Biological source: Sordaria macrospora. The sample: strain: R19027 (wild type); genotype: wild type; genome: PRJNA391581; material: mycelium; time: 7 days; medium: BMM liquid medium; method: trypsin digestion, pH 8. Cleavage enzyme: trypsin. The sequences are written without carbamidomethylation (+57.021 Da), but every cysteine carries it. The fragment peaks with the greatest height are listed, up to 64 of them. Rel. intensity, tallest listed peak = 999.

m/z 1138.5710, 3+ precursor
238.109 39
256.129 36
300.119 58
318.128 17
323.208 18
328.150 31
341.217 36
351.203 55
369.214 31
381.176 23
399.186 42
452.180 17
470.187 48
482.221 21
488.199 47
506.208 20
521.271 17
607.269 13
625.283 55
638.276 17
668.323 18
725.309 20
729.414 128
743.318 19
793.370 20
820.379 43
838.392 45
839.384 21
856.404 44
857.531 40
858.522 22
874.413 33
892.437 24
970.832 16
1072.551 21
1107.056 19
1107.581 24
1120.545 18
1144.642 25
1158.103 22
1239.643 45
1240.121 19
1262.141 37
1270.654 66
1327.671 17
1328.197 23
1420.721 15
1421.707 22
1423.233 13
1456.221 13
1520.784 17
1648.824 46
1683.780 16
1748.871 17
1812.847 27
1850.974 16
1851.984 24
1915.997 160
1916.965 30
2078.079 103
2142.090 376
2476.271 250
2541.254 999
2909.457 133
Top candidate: STESTPASIPETAPEPAVEVM[Oxidation]ESTVKPTEIAAK (90%)
Modifications: oxidation on M21 | Precursor mass error: +3.1 ppm | Explained intensity: 44% | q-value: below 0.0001 | Protein match: Uncharacterized protein (SMACR_03978, A0A8S9A0S3) | Residues: 762-794 | Species: Sordaria macrospora | Observed mass: 3412.691 Da
Matched peaks:
256.129 → int PAS
300.119 → b3-H2O
318.128 → b3
328.150 → int PET
369.214 → int PASI
399.186 → int PETA
488.199 → b5-H2O
506.208 → b5
625.283 → int PETAPE
729.414 → y7
743.318 → b8-H2O
856.404 → b9-H2O
874.413 → b9
1107.056 → y21 2+
1144.642 → y11
1262.141 → y24-NH3 2+
1270.654 → y24 2+
1420.721 → y13
1648.824 → y15
1915.997 → y18
2078.079 → y20-CH4SO
2142.090 → y20
2476.271 → y24-CH4SO